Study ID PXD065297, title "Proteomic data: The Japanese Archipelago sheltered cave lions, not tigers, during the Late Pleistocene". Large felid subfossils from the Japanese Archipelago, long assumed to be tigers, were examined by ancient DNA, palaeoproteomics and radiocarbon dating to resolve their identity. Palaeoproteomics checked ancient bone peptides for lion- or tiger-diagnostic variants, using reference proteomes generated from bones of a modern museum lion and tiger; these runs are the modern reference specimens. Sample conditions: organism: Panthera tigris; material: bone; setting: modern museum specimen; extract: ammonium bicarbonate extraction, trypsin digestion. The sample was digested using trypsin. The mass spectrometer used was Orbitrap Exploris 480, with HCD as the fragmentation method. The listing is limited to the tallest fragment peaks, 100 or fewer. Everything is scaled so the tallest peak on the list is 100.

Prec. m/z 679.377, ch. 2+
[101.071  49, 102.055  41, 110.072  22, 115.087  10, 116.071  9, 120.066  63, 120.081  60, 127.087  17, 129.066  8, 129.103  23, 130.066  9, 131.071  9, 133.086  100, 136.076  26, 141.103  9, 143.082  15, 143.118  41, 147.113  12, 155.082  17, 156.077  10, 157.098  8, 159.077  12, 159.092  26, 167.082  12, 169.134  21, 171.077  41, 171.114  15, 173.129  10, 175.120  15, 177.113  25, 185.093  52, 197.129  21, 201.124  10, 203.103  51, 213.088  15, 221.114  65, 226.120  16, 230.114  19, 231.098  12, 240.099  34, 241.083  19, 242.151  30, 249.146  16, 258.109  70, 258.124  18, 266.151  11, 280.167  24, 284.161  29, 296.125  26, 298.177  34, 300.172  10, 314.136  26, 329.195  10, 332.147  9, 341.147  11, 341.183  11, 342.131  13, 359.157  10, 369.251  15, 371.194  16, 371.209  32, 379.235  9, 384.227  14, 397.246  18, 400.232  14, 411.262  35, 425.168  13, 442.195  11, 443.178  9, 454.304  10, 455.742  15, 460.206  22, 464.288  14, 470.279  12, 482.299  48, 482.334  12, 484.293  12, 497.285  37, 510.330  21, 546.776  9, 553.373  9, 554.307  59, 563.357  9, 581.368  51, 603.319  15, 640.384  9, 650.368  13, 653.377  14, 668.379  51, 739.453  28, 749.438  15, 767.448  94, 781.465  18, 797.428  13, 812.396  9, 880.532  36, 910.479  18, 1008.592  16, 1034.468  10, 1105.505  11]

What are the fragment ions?
120.066: y1 +T, 221.114: y2 +T, 197.129: b2 +VP, 284.161: b3 +S, 397.246: b4 +I, 510.330: b5 +L, 581.368: b6 +A, 767.448: b7 +W, 880.532: b8 +I, 1008.592: b9 +Q, 102.055: y1-H2O, 203.103: y2-H2O, 332.147: y3-H2O, 460.206: y4-H2O, 266.151: b3-H2O, 379.235: b4-H2O, 563.357: b6-H2O, 749.438: b7-H2O, 169.134: a2, 369.251: a4, 482.334: a5, 553.373: a6, 739.453: a7, 280.167: int. PSI-H2O, 298.177: int. PSI, 341.147: int. QET-H2O, 359.157: int. QET, 371.194: int. IQE, 371.209: int. LAW, 411.262: int. PSIL, 482.299: int. PSILA, 484.293: int. ILAW, 668.379: int. PSILAW, 101.071: imm Q, 159.092: imm W

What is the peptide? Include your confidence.
VPSILAWIQETT, probability 0.99